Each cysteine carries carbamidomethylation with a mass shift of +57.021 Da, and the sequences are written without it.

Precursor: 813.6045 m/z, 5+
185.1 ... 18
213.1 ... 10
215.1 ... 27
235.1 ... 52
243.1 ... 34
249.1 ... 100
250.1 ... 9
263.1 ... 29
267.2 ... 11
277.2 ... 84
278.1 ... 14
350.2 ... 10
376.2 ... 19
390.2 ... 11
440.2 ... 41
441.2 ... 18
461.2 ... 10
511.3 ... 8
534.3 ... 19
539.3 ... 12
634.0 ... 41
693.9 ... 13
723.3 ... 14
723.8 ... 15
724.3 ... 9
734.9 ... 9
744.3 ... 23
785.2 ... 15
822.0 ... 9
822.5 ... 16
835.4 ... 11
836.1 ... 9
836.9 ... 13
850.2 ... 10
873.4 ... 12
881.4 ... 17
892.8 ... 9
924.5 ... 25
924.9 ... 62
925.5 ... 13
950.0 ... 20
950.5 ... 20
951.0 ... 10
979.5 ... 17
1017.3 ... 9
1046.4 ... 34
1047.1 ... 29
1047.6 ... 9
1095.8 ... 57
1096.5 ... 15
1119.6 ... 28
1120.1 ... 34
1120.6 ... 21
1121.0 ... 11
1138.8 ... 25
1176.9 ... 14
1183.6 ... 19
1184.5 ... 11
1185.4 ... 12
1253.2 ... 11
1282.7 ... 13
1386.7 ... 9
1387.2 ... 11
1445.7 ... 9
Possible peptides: {"YLYVLEFSDYPGIHEPLEPEVKYVGNMHGNEVLGR": "very high, 99%"}
Elemental formula: C187H275N45O55S
Calculated mass: 4062.9826 Da
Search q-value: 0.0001
Species: Mus musculus
Neutral mass: 4062.986 Da
Annotated peaks:
mz,ion
744.3,y7
881.4,y8
1183.6,y11
1282.7,y12
1445.7,y13
723.3,y13 2+
836.9,y15 2+
950.0,y17 2+
634.0,y17 3+
1120.1,y20 2+
873.4,y23 3+
1386.7,y25 2+
924.9,y25 3+
1017.3,y27 3+
1046.4,y28 3+
277.2,b2
440.2,b3
539.3,b4
215.1,y2-NH3
249.1,a2
511.3,a4
1184.5,y11 isotope

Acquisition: Sample: Mus musculus. Proteins were subjected to digestion with trypsin. Fragment tolerance: 0.5 m/z.